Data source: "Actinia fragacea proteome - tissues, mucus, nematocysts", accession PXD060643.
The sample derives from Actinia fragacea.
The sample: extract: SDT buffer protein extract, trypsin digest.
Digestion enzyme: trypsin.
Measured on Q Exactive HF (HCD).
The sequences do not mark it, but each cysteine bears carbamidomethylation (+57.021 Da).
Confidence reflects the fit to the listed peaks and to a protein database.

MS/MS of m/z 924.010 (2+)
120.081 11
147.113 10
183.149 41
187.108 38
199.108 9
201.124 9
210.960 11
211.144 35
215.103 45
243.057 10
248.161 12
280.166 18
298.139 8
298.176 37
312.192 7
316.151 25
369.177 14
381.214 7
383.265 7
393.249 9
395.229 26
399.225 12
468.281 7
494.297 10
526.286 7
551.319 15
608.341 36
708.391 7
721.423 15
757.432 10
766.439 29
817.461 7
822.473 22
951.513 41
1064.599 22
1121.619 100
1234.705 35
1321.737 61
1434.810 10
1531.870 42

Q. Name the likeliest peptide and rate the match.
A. DVTPLSLGIETLGGVFTK
Reliability: near certain, 99%

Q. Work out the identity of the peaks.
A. 120.081 = F immonium; 147.113 = y1; 183.149 = internal PL-28; 187.108 = a2; 199.108 = internal TP; 201.124 = internal VT; 211.144 = internal PL; 215.103 = b2; 248.161 = y2; 280.166 = internal VTP-18; 298.139 = b3-18; 298.176 = internal VTP; 312.192 = internal TPL; 316.151 = b3; 395.229 = y3; 399.225 = internal TPLS; 468.281 = internal PLSLG; 494.297 = y4; 526.286 = b5; 551.319 = y5; 608.341 = y6; 708.391 = b7-18; 721.423 = y7; 757.432 = y15-18^2; 766.439 = y15^2; 822.473 = y8; 951.513 = y9; 1064.599 = y10; 1121.619 = y11; 1234.705 = y12; 1321.737 = y13; 1434.810 = y14; 1531.870 = y15

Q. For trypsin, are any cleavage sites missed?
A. Missed sites: 0.